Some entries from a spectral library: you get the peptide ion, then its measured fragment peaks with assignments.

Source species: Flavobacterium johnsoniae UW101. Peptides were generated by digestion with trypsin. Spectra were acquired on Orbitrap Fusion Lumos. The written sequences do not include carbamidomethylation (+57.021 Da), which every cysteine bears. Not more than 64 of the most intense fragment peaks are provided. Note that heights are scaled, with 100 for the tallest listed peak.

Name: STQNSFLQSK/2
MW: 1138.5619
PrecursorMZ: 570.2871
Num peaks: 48
106.871 9
109.578 12
110.071 15
116.070 19
120.080 15 imm. F
127.520 12
129.102 49 y1-H2O+
131.513 13
135.430 14
136.428 15
143.081 22
147.112 25 y1+
147.481 13
151.748 13
152.621 14
153.674 13
161.092 52 a2+
171.076 44 b2-H2O+
178.217 19
179.898 17
188.373 18
189.087 49 b2+
212.103 21
222.981 17
234.145 79 y2+
281.076 21
289.837 16
299.134 27 b3-H2O+
308.873 18
344.192 19 y3-H2O+
345.177 33 y3-NH3+
349.152 23 internal NSF
362.204 44 y3+
456.444 21
459.739 20
467.243 59 y8-H2O++
475.287 62 y4+
622.353 39 y5+
653.798 19
659.563 21
701.249 22
709.389 55 y6+
805.425 21 y7-H2O+
806.411 25 y7-NH3+
823.430 100 y7+
934.462 48 y8-NH3+
951.495 26 y8+
1094.663 22
Confidence: 0.99

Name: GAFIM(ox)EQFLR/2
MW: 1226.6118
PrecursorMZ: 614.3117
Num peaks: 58
120.080 100 imm. F
129.102 6
130.086 3
136.075 8
138.976 2
143.086 3
147.112 5
148.109 3
149.312 2
169.133 3
175.118 20 y1+
180.101 10
185.127 3
189.749 3
191.940 3
196.072 3
197.091 3
204.133 3
207.422 3
213.098 3
214.081 4
231.112 11
233.164 24 internal FI-CO
239.656 3
243.148 3
261.159 8 internal FI
276.134 40 b3+
288.203 8 y2+
318.597 4
330.176 9
361.222 5 a4+
389.218 5 b4+
408.193 4 internal FIM(ox)
429.244 10
435.270 11 y3+
438.197 4
444.748 6 y7-CH4SO++
447.201 4
450.767 5
476.750 6 y7++
542.330 4
563.329 17 y4+
605.348 5
667.388 11
668.376 7
674.364 4 y5-H2O+
692.372 44 y5+
748.385 6
775.408 66 y6-CH4SO+
839.406 72 y6+
870.487 4
888.493 34 y7-CH4SO+
900.531 6
905.508 7
952.487 20 y7+
1035.564 10 y8-CH4SO+
1099.548 5 y8+
1100.558 5 y8+ 13C
Confidence: 0.99

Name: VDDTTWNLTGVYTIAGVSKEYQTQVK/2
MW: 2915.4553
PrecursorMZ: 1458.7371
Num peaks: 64
159.092 20 imm. W
230.113 13 internal QT
246.181 19 y2+
288.135 18 internal TW
300.120 15
301.130 24 internal WN
314.099 13
330.130 19 b3+
357.214 17 y3-NH3+
397.135 16
415.147 40
431.178 14 b4+
475.288 42 y4+
496.204 22
497.251 15
514.216 44 b5-H2O+
532.228 20 b5+
601.227 23
603.348 23 y5+
682.284 14
700.296 23 b6-H2O+
718.306 18 b6+
731.335 16
733.279 13
766.411 50 y6+
797.313 13
814.336 15 b7-H2O+
815.328 25 b7-NH3+
832.349 18 b7+
865.405 15
877.446 16 y7-H2O+
895.452 42 y7+
927.429 14 b8-H2O+
928.417 14
945.434 41 b8+
964.475 31
987.028 13
1011.450 20
1023.550 27 y8+
1085.487 13 b10-H2O+
1086.488 14 b10-H2O+ 13C
1093.557 16 y9-NH3+
1100.589 15
1110.580 89 y9+
1185.559 14
1191.601 13
1193.627 13
1209.646 20 y10+
1249.646 15 y11-NH3+
1266.669 91 y11+
1337.707 100 y12+
1450.782 34 y13+
1451.790 40 y13+ 13C
1551.836 46 y14+
1552.840 53 y14+ 13C
1697.886 12 y15-NH3+
1708.824 24
1714.904 67 y15+
1715.906 90 y15+ 13C
1814.972 15
1870.993 39 y17+
1871.995 49 y17+ 13C
1972.035 31 y18+
1973.041 46 y18+ 13C
Confidence: 0.99

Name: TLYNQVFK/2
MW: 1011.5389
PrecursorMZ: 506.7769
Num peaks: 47
101.071 10 imm. Q
120.081 2 imm. F
129.102 4 y1-H2O+
130.086 3 y1-NH3+
136.076 12 imm. Y
142.122 2
143.118 4
147.113 7 y1+
175.119 1
178.208 1
187.144 100 a2+
197.128 1 b2-H2O+
215.139 13 b2+
228.135 2 internal QV
233.093 1
243.109 6 internal NQ
249.160 3
278.113 4 internal YN
294.181 12 y2+
342.178 4 internal NQV
389.145 1
393.250 6 y3+
406.172 16 internal YNQ
443.193 2
460.219 2
477.247 1
488.216 2
503.297 1 y4-H2O+
504.284 2 y4-NH3+
521.309 3 y4+
541.275 1
563.291 1
587.780 1
618.257 1
618.326 3 y5-NH3+
624.312 1
635.351 13 y5+
637.066 1
646.317 2
652.310 2
746.192 1
781.389 3 y6-NH3+
798.414 56 y6+
870.478 1
911.498 4 y7+
930.647 1
1020.485 1
Confidence: 0.99

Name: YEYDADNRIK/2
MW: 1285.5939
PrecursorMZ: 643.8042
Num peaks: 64
129.102 5 y1-H2O+
130.086 4 y1-NH3+
136.075 93 imm. Y
147.113 7 y1+
202.086 8
233.092 4
247.108 6
251.103 3 internal YD-CO
260.197 3 y2+
265.118 100 a2+
271.151 3 internal NR
275.103 5 b2-H2O+
279.097 12 internal YD
293.113 77 b2+
350.134 5 internal YDA
358.706 9 y6++
390.129 6
402.246 9
416.221 2 y7++
416.298 5 y3+
456.179 4 b3+
465.163 2 internal YDAD
479.178 2 internal EYDA
489.243 2 y8-NH3++
497.751 21 y8++
513.314 5 y4-NH3+
517.274 3
530.341 84 y4+
553.267 5 y9-H2O++
553.767 6 y9-H2O++ 13C
562.273 6 y9++
571.203 5 b4+
588.309 5
599.363 3
614.337 3
614.839 4
625.789 2
627.358 5 y5-H2O+
628.344 3 y5-NH3+
634.327 2
698.394 4 y6-H2O+
699.379 5 y6-NH3+
703.334 3
707.347 3
716.405 59 y6+
735.306 4
813.421 4 y7-H2O+
814.414 4
816.387 2
831.431 43 y7+
848.388 3
866.399 3
935.455 2
968.478 2
976.483 9 y8-H2O+
977.472 7 y8-NH3+
978.463 2
994.494 74 y8+
1027.408 3 b8+
1105.524 4 y9-H2O+
1106.524 4 y9-H2O+ 13C
1113.494 3
1123.536 12 y9+
1140.498 2 b9+
Confidence: 0.99